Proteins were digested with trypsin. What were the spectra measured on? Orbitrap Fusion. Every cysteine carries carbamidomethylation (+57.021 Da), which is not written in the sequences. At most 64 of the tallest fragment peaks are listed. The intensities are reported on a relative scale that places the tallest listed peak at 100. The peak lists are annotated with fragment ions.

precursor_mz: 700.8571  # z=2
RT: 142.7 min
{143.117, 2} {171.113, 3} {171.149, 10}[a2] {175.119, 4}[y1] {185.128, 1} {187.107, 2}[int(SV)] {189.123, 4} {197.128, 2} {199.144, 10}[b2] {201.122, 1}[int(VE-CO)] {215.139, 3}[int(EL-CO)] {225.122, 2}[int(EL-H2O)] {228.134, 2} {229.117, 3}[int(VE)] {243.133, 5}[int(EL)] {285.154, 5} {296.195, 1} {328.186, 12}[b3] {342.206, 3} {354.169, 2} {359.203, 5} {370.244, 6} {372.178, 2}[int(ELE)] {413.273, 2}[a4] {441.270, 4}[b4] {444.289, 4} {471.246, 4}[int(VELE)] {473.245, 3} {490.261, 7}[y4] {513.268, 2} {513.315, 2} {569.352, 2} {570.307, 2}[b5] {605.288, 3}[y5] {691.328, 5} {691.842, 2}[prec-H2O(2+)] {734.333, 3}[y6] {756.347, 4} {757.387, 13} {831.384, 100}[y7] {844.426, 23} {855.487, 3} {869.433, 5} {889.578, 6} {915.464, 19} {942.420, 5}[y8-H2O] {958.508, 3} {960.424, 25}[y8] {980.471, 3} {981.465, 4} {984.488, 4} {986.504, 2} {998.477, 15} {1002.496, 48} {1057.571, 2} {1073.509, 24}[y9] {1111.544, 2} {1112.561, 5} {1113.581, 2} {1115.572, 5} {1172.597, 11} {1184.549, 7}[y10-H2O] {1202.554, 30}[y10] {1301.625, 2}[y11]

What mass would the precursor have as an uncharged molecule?
In daltons, 1399.700, from (m/z − 1.00728) × 2.

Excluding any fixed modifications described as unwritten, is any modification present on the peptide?
No reportable modification.

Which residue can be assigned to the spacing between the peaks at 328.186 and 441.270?
It works out to 113.084, which fits leucine or isoleucine (L/I) (residue mass 113.084).

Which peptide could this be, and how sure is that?
VVELEPEDSVER 90%

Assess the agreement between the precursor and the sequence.
The calculated m/z equals 700.8488; accordingly, the error equals +11.8 ppm.